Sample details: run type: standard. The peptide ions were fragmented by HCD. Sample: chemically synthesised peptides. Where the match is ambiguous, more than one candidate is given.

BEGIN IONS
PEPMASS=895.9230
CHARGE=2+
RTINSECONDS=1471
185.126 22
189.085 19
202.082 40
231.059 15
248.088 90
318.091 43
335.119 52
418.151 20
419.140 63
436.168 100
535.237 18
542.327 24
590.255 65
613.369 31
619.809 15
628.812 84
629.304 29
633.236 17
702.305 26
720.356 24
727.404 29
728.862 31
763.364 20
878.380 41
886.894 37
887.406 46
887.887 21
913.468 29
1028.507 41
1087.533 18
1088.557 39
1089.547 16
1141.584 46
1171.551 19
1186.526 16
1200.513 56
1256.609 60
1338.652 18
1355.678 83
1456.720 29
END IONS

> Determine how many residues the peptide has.
Residues: 17.

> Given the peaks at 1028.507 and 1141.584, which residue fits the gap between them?
Gap: 113.077 | Match: leucine or isoleucine (L/I) | Residue mass: 113.084

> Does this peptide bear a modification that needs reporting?
No reportable modification.

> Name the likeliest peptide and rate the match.
IATKQANGEDIDVTSND [0.99]

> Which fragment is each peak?
y4 at 436.168, y2 at 248.088, b12²⁺ at 628.812, b13 at 1355.678, y4-NH3 at 419.140, b12 at 1256.609, y3 at 335.119, prec-NH3²⁺ at 887.406, b11 at 1141.584, y3-NH3 at 318.091, y8 at 878.380, b10 at 1028.507, SN internal at 202.082, b14²⁺ at 728.862, b6 at 613.369, b14 at 1456.720, b9 at 913.468, b7 at 727.404, b5 at 542.327, b14-NH3²⁺ at 720.356, b2 at 185.126, y4-H2O at 418.151, b15-H2O²⁺ at 763.364, TS internal at 189.085, y5 at 535.237, b13-NH3 at 1338.652, y6-NH3 at 633.236, y2-NH3 at 231.059, b12-H2O²⁺ at 619.809

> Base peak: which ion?
The peak at m/z 436.168 belongs to y4, i.e. the last 4 residues (TSND), charge 1+.

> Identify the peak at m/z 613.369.
The m/z 613.369 peak is b6, meaning the first 6 residues (IATKQA), charge 1+.

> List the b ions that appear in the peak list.
b2, b5, b6, b7, b9, b10, b11, b12, b13 and b14.

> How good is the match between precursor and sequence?
Calculated m/z 895.9238 implies an error of -0.9 ppm.